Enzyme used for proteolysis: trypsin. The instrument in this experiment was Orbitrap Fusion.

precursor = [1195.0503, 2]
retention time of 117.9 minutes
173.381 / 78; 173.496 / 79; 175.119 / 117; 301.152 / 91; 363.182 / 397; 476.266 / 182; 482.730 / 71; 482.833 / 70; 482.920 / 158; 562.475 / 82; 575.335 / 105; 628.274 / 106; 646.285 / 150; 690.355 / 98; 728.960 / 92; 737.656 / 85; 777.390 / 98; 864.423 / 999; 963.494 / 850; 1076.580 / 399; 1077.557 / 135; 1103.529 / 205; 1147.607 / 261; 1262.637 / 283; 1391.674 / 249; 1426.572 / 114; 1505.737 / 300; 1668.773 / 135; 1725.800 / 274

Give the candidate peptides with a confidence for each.
AAASESFGYNEDAIVSSDVIGMR
Posterior probability: 99%

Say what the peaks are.
175.119	y_1
363.182	y_3
476.266	y_4
575.335	y_5
690.355	y_6
777.390	y_7
864.423	y_8
963.494	y_9
1076.580	y_10
1147.607	y_11
1262.637	y_12
1391.674	y_13
1505.737	y_14
1668.773	y_15
1725.800	y_16
301.152	b_4
646.285	b_7-H2O

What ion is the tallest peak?
Identity of m/z 864.423: y_8 - the last 8 residues (SSDVIGMR), charge 1+.